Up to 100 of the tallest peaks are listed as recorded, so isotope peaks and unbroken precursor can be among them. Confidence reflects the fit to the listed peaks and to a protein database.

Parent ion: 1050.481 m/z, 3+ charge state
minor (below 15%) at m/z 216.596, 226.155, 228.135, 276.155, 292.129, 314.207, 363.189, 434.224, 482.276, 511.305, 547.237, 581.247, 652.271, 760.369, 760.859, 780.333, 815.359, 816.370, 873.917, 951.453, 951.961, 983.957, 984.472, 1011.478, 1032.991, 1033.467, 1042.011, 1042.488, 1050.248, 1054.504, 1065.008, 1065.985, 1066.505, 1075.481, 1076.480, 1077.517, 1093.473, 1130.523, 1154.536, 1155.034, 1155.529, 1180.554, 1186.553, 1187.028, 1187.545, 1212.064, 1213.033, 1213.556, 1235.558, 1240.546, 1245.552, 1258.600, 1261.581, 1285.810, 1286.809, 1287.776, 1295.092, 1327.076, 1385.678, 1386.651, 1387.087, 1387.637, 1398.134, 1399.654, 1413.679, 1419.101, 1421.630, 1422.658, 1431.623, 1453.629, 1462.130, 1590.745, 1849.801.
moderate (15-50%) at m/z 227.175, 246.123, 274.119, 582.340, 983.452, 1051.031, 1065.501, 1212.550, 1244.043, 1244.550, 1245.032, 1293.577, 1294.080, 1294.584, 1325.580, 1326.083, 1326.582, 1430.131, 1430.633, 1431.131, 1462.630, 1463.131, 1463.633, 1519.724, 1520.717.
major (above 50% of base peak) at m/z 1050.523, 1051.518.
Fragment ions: 276.155 -> y2 +KE, 363.189 -> y3 +S, 434.224 -> y4 +A, 815.359 -> y7 +AYM(ox), 1075.481 -> y9 +LM(ox), 983.452 -> y17++, 1244.043 -> y21++, 1325.580 -> y22++ +Y, 1462.130 -> y24++ +SW, 227.175 -> b2 +LI, 314.207 -> b3 +S, 1011.478 -> y9-CH4SO, 951.453 -> y17-CH4SO++, 1293.577 -> y22-CH4SO++, 1430.131 -> y24-CH4SO++, 1453.629 -> y24-NH3++, 482.276 -> b4-H2O, 760.369 -> b6-H2O, 951.961 -> y17-CH4SO++ iso1, 983.957 -> y17++ iso1, 1076.480 -> y9 iso1, 1244.550 -> y21++ iso1, 1294.080 -> y22-CH4SO++ iso1, 1294.584 -> y22-CH4SO++ iso2, 1295.092 -> y22-CH4SO++ iso3, 1326.083 -> y22++ iso1, 1326.582 -> y22++ iso2, 1327.076 -> y22++ iso3, 1430.633 -> y24-CH4SO++ iso1, 1431.131 -> y24-CH4SO++ iso2, 1431.623 -> y24-CH4SO++ iso3, 1462.630 -> y24++ iso1, 1463.131 -> y24++ iso2, 1463.633 -> y24++ iso3
Candidates, best first:
1) LISWYDNEYGYSNRVVDLM(ox)AYM(ox)ASKE | 99%
Mods: oxidation on M19 and oxidation on M22 | Elemental formula: C140H205N33O46S2 | Matched intensity: 40% | Backbone bonds with an ion: 10 of 25 | Precursor neutral mass: 3148.421 Da

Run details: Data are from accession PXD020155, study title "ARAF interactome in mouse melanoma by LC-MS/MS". Sample species: Mus musculus. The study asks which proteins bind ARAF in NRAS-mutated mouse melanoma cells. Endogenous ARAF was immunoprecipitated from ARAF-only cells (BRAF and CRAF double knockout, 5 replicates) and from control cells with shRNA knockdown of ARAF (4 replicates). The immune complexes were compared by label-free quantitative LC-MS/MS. Experimental condition: strain: NRAS-mutated mouse melanoma cells; material: cultured melanoma cells; medium: HAM F-12 with 10% fetal bovine serum; extract: anti-ARAF immunoprecipitation, on-bead tryptic digest. The protease used was trypsin. Peptides were fragmented with HCD and the spectra were recorded on Q Exactive HF-X.